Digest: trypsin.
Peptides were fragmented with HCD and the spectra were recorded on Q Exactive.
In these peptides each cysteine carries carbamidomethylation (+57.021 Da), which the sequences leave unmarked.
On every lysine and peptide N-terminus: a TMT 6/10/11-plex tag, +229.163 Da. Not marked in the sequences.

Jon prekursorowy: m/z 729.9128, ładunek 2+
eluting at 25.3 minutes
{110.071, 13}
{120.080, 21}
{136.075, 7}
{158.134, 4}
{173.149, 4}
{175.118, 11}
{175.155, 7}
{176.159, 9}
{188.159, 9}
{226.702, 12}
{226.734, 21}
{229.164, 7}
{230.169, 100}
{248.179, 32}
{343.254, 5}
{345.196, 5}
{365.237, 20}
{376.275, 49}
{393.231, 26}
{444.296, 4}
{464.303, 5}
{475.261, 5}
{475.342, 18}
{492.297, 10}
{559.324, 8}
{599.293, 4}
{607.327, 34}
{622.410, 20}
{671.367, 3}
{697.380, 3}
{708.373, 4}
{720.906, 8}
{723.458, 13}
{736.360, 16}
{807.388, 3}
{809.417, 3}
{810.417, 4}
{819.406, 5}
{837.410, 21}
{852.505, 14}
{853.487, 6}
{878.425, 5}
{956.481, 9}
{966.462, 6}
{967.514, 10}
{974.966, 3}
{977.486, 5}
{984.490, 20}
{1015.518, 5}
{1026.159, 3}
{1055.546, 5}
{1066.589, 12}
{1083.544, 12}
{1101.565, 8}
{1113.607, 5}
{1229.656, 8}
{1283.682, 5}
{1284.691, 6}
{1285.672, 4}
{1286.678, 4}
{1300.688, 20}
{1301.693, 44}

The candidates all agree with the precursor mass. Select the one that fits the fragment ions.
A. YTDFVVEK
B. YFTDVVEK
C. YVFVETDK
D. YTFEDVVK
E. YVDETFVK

E, YVDETFVK.

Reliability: 99%
Ions assigned: 120.080 (immonium F), 136.075 (immonium Y), 230.169 (tag ion), 365.237 (a1+), 376.275 (y1+), 393.231 (b1+), 464.303 (a2+), 475.261 (y6-H2O++), 475.342 (y2+), 492.297 (b2+), 607.327 (b3+), 622.410 (y3+), 708.373 (a4+), 720.906 (parent-H2O++), 723.458 (y4+), 736.360 (b4+), 809.417 (a5+), 819.406 (b5-H2O+), 837.410 (b5+), 852.505 (y5+), 956.481 (a6+), 966.462 (b6-H2O+), 967.514 (y6+), 984.490 (b6+), 1055.546 (a7+), 1066.589 (y7+), 1083.544 (b7+)